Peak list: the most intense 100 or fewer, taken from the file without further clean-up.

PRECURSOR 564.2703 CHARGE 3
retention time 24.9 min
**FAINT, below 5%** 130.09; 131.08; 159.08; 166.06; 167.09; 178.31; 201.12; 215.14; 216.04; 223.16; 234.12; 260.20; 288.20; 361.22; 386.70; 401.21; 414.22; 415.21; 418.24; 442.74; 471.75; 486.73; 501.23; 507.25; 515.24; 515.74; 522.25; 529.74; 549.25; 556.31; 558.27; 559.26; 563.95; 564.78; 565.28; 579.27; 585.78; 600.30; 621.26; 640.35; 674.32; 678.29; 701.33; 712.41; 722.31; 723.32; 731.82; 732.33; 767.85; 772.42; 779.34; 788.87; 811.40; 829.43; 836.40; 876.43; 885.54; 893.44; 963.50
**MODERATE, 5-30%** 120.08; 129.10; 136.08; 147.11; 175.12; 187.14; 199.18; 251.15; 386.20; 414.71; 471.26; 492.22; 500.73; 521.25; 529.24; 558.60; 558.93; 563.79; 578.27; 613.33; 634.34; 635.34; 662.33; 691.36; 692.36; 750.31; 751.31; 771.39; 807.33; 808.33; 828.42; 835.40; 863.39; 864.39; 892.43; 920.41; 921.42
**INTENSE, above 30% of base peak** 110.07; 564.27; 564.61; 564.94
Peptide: RYGDEELH[+57.0215]LC[+57.0215]VSR
Estimated probability: 30%
Competing matches: RYGDEE[+57.0215]LHLC[+57.0215]VSR, 30%; RYGDE[+57.0215]ELHLC[+57.0215]VSR, 10%; none of these, 30%
Same sequence; the site is what is uncertain.
Measured neutral mass: 1689.789 Da
Identified fragments, taking the likeliest candidate: y1 = 175.12; y3 = 361.22; y4 = 521.25; y5 = 634.34; y6 = 828.42; y6++ = 414.71; y9++ = 600.30; y12++ = 767.85; b4 = 492.22; b5 = 621.26; b6 = 750.31; b7 = 863.39; b8++ = 529.24; b9++ = 585.78; a6 = 722.31; a7 = 835.40; prec-H2O+++ = 558.27; prec-NH3+++ = 558.60; prec+++ = 564.27; immonium H = 110.07; immonium Y = 136.08; y6++ isotope = 415.21; y4 isotope = 522.25; b8++ isotope = 529.74; prec-NH3+++ isotope = 558.93; prec+++ isotope = 564.61; prec+++ 2nd isotope = 564.94; y5 isotope = 635.34; b6 isotope = 751.31; y6 isotope = 829.43; a7 isotope = 836.40; b7 isotope = 864.39

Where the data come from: The biological material was derived from Homo sapiens. Sample details: strain: HepG2; material: cells; genotype: ectopic expression of FLAG-tagged insulin receptor; extract: anti-FLAG immunoprecipitation of insulin receptor, on-bead trypsin digest. The sample was digested using trypsin. Instrument = Orbitrap Fusion Lumos; fragmentation = HCD.